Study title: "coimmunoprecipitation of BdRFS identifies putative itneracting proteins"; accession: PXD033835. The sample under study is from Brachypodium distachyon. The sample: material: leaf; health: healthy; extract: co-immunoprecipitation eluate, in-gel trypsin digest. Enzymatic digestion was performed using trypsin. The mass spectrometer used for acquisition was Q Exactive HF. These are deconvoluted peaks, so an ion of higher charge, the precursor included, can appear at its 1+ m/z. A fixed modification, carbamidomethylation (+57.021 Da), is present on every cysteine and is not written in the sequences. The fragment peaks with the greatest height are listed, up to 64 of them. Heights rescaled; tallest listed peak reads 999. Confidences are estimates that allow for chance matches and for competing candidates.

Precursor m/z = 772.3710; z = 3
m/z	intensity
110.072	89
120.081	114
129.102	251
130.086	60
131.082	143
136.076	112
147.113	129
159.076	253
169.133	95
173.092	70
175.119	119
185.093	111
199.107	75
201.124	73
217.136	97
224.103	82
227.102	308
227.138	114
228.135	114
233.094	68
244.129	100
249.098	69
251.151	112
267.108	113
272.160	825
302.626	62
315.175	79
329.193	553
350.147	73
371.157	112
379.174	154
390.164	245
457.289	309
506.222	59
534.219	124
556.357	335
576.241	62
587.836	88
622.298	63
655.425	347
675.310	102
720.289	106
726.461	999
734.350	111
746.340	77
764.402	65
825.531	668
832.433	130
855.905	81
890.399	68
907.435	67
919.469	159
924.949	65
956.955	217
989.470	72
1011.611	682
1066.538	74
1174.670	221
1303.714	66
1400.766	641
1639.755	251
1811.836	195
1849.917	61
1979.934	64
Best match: SALMTTATAADNTFSPIKDM[Oxidation]GR
Conf.: 0.99
Modifications: oxidation on M20
Theoretical neutral mass: 2314.0933 Da
Share of listed intensity explained: 27%
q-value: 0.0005
From protein: Subtilisin-like protease (LOC100823367, A0A2K2DA75)
Protein's organism: Brachypodium distachyon
Measured neutral mass: 2314.091 Da
Residues the ladder does not order: S1-A2, T8-A9, D11-T13, F14-S15, P16-I17, K18-D19, M20-G21
Ions assigned: 175.12 [y1], 379.17 [y3], 622.30 [y5], 832.43 [y7], 1066.54 [y9], 734.35 [y13^2], 1639.76 [y15], 855.91 [y16^2], 1811.84 [y17], 956.96 [y18^2], 159.08 [b2], 272.16 [b3], 919.47 [b10], 315.18 [y3-CH4SO], 1979.93 [y19-CH4SO], 131.08 [a2], 244.13 [internal-ATA], 120.08 [immonium F]